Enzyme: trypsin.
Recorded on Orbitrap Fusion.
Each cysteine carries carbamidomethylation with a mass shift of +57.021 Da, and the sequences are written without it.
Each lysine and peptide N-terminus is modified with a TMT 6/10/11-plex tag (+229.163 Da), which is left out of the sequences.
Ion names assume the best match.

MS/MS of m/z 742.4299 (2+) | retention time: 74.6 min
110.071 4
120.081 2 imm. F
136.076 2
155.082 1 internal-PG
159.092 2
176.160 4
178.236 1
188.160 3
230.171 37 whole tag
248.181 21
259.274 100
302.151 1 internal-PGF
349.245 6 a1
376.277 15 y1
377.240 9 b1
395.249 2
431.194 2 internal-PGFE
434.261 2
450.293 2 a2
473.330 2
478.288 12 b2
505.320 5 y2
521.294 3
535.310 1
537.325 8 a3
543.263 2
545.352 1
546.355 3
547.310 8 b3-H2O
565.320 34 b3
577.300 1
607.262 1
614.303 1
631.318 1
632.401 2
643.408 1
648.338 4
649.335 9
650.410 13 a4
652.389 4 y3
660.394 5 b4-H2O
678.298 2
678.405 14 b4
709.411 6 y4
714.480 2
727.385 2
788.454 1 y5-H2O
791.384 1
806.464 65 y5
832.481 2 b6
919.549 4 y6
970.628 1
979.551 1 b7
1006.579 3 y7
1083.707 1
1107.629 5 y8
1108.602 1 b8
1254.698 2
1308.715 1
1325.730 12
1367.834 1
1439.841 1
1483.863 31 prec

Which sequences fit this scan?
FTSIPGFEK (confidence 0.99)

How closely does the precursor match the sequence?
Calc. m/z 742.4317, error -2.4 ppm.

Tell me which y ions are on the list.
y1, y2, y3, y4, y5, y6, y7 and y8.